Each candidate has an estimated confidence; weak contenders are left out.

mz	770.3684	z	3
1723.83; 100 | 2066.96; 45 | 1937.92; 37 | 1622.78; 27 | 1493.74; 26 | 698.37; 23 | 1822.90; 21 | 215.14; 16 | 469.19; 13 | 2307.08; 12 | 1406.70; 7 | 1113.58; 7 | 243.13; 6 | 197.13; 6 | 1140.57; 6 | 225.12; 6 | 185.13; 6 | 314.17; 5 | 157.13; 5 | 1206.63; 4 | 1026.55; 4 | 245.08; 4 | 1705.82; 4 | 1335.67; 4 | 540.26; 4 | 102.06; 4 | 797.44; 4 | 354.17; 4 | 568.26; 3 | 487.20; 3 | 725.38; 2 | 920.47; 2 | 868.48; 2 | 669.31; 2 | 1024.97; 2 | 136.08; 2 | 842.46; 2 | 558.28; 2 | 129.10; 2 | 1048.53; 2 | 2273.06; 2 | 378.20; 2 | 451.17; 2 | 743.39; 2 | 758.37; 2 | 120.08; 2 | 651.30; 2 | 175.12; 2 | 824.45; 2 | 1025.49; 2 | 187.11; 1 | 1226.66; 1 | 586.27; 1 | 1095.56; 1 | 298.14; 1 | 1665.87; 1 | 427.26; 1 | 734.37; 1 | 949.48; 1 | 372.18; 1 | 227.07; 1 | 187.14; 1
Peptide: ELEDVTESAESMNREVTTLR
Confidence in the match: very strong
Mods: none
Molecular formula: C93H157N27O39S
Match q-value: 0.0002
Protein: Myosin-14 (MYH14, Q7Z406)
Organism: Homo sapiens
Observed mass: 2308.083 Da
Annotated peaks: 102.06: a1 | 175.12: y1 | 215.14: a2 | 225.12: b2-H2O | 227.07: ED-H2O internal | 243.13: b2 | 245.08: ED internal | 354.17: b3-H2O | 372.18: b3 | 469.19: b4-H2O | 487.20: b4 | 558.28: a5 | 568.26: b5-H2O | 586.27: b5 | 669.31: b6-H2O | 1024.97: y18-H2O 2+ | 1206.63: y10 | 1335.67: y11 | 1406.70: y12 | 1493.74: y13 | 1622.78: y14 | 1705.82: y15-H2O | 1723.83: y15 | 1822.90: y16 | 1937.92: y17 | 2066.96: y18

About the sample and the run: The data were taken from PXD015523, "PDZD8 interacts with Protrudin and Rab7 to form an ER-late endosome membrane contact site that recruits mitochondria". The sample material stems from Homo sapiens. The proteins had been digested by trypsin. Mass spectrometer: Q Exactive Plus. These are deconvoluted peaks, so an ion of higher charge, the precursor included, can appear at its 1+ m/z.